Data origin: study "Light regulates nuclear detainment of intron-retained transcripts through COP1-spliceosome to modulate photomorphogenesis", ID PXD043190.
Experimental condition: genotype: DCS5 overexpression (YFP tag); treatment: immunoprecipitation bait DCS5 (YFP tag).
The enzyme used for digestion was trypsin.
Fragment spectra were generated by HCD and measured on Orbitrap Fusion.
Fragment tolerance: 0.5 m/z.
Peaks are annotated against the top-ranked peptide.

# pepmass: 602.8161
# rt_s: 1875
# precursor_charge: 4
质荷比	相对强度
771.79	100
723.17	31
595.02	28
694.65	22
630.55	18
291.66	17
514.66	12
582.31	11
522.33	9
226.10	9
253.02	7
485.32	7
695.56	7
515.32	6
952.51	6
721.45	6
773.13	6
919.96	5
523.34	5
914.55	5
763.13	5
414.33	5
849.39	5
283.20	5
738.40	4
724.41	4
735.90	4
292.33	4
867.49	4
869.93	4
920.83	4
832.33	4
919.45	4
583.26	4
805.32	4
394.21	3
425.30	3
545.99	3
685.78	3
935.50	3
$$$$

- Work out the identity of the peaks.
  y4 at 414.33 | y5 at 485.32 | y6 at 582.31 | y6^2+ at 291.66 | y11 at 935.50 | y13^2+ at 595.02 | y14^2+ at 630.55 | y15^2+ at 694.65 | y16^2+ at 723.17 | y17^2+ at 771.79 | y17^3+ at 514.66 | y20^2+ at 919.45 | b8 at 867.49 | b7-H2O at 721.45 | b8-H2O at 849.39 | y6 13C at 583.26

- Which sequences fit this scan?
  EDTPKPAQPGQAPRPAGGAPAAPRA, very strong, 99%

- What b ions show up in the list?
  b8.

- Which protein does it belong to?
  Small ribosomal subunit protein eS26x (RPS26C, Q9LYK9), residues 106 to 130 (shared; other genes: 2).

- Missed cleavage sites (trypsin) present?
  1, C-terminal to R24.

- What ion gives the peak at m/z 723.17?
  Assignment for m/z 723.17: y16^2+, i.e. the last 16 residues (GQAPRPAGGAPAAPRA), charge 2+.